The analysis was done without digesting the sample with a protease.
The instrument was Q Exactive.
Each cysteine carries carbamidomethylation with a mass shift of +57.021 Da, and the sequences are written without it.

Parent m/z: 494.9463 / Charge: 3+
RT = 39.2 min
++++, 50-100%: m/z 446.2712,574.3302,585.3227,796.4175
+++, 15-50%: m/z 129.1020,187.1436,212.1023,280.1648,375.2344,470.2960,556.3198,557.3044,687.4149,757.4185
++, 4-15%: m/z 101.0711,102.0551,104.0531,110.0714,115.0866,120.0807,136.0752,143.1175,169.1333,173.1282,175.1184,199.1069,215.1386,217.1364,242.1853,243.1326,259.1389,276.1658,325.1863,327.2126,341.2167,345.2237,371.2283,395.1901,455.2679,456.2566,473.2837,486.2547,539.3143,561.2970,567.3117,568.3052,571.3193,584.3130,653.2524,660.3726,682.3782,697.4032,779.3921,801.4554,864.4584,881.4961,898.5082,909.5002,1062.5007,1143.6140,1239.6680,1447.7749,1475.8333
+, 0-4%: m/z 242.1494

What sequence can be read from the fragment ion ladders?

From precursor m/z 494.9463 and charge 3+, the neutral mass comes to 1481.817 Da.

Here is the y series, read from the C-terminus and starting from water plus a proton (19.018):
y2 276.1658: +257.1480 = tentatively E + K, or R + T, order unknown
y3 375.2344: +99.0686 = V
y4 446.2712: +71.0368 = A
y5 574.3302: +128.0590 = Q
y6 687.4149: +113.0847 = L/I
y7 801.4554: +114.0405 = N
y8 898.5082: +97.0528 = P
From the final y ion to the whole peptide (MH+): 584.32 = a gap of unknown composition

With a proton (1.007) as the starting point, the b ladder from the N-terminus reads:
b2 242.1853: +241.1780 = tentatively K + L/I, order unknown
b3 371.2283: +129.0430 = E
b4 470.2960: +99.0677 = V
b5 585.3227: +115.0267 = D
b6 682.3782: +97.0555 = P
b7 796.4175: +114.0393 = N
b8 909.5002: +113.0827 = L/I

The steps fix [241.1780 Da]EVDPNLQAV[257.1480 Da], where a mass stands for residues that they leave open. Any L could be I.

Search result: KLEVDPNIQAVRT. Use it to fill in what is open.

241.1780 = KL (calculated 241.179)
257.1480 = RT (calculated 257.149)
Calculated mass 1481.820 Da; observed 1481.817 Da.

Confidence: very high
Annotated peaks: 101.0711 is imm(Q); 102.0551 is y1-H2O; 212.1023 is internal-PN; 215.1386 is internal-LE-CO; 242.1494 is internal-IQ; 242.1853 is b2; 243.1326 is internal-LE; 259.1389 is y2-NH3; 276.1658 is y2; 325.1863 is internal-PNI; 327.2126 is internal-AVR; 371.2283 is b3; 375.2344 is y3; 446.2712 is y4; 455.2679 is internal-QAVR; 470.2960 is b4; 556.3198 is y5-H2O; 557.3044 is y5-NH3; 567.3117 is b5-H2O; 574.3302 is y5; 585.3227 is b5; 682.3782 is b6; 687.4149 is y6; 779.3921 is b7-NH3; 796.4175 is b7; 801.4554 is y7; 898.5082 is y8; 909.5002 is b8